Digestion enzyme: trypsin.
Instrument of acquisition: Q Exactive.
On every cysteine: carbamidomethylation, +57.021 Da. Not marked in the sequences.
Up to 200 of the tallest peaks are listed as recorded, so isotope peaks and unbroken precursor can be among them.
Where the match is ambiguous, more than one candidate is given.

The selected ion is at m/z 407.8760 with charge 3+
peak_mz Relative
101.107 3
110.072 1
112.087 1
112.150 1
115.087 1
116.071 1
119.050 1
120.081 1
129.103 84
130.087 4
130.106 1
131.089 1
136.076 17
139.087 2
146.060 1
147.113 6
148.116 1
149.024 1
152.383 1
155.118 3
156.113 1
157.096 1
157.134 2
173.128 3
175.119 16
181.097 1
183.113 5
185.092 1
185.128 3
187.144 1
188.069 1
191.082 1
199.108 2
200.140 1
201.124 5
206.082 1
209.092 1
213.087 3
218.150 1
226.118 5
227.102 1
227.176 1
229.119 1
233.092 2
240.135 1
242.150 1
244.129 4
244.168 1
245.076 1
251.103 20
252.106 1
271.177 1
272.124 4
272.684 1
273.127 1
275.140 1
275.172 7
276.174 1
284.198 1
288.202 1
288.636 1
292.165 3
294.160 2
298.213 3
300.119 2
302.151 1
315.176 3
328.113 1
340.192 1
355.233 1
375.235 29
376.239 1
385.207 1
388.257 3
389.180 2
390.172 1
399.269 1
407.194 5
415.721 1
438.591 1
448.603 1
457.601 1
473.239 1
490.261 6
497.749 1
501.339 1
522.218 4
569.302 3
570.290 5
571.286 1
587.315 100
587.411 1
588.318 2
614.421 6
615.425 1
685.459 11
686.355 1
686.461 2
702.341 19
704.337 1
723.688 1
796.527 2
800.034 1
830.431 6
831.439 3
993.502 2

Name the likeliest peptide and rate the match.
IDYKDPDSLR
Est. probability: 0.99

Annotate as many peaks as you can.
175.119: y1, 288.202: y2, 375.235: y3, 490.261: y4, 587.315: y5, 294.160: y5++, 702.341: y6, 830.431: y7, 415.721: y7++, 993.502: y8, 229.119: b2, 271.177: y2-NH3, 473.239: y4-NH3, 569.302: y5-H2O, 570.290: y5-NH3, 201.124: a2, 185.092: int DP-CO, 213.087: int DP, 244.129: int KD, 292.165: int YK, 300.119: int PDS, 328.113: int DPD, 407.194: int DYK, 522.218: int DYKD, 101.107: immonium K, 112.087: immonium R-NH3, 136.076: immonium Y, 376.239: y3 13C, 588.318: y5 13C, 831.439: y7 13C
Likely also present: KALLLGAK, charge 2, m/z 407.28; its peaks: 147.113: y1, 200.140: b2, 218.150: y2, 275.172: y3, 388.257: y4, 501.339: y5, 614.421: y6, 685.459: y7